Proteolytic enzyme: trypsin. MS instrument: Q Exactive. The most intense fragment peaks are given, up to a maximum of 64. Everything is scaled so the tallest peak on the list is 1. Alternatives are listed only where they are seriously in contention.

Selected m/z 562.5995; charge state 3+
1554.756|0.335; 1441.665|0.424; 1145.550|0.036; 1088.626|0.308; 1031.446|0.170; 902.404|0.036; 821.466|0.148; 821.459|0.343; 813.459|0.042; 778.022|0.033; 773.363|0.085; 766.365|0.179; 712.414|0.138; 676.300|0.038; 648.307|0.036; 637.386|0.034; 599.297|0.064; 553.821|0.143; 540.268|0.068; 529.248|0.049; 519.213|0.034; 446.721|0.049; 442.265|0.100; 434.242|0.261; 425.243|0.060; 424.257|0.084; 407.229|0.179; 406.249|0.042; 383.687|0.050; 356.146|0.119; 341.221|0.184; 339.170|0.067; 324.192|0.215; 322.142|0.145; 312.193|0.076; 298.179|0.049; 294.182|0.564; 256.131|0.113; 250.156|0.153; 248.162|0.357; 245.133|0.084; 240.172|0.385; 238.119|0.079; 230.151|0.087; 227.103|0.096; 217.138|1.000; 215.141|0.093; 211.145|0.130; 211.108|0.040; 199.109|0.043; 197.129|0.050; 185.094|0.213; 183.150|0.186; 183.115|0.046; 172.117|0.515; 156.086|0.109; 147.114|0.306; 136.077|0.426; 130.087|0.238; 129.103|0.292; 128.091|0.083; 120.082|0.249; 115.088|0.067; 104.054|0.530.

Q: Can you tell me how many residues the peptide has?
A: 13 residues long.

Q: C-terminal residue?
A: Residue: lysine (K).

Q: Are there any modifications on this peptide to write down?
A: The answer is no.

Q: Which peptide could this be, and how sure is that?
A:
  MLEDRQFPEEYTK (prob. 99%)

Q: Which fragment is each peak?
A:
ion	m/z
imm M	104.054
imm F	120.082
y1-H2O	129.103
y1-NH3	130.087
imm Y	136.077
y1	147.114
internal-PE-CO	199.109
a2	217.138
internal-PE	227.103
y2-H2O	230.151
b2	245.133
y2	248.162
internal-PEE	356.146
y6^2	383.687
internal-PEEY	519.213
y4	540.268
y9^2	599.297
y10-NH3^2	648.307
y6	766.365
b6	773.363
y11	1441.665
y12	1554.756

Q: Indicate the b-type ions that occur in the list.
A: b2 and b6.

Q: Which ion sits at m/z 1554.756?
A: The ion y12 gives the peak at m/z 1554.756; it corresponds to the last 12 residues (LEDRQFPEEYTK), charge 1+.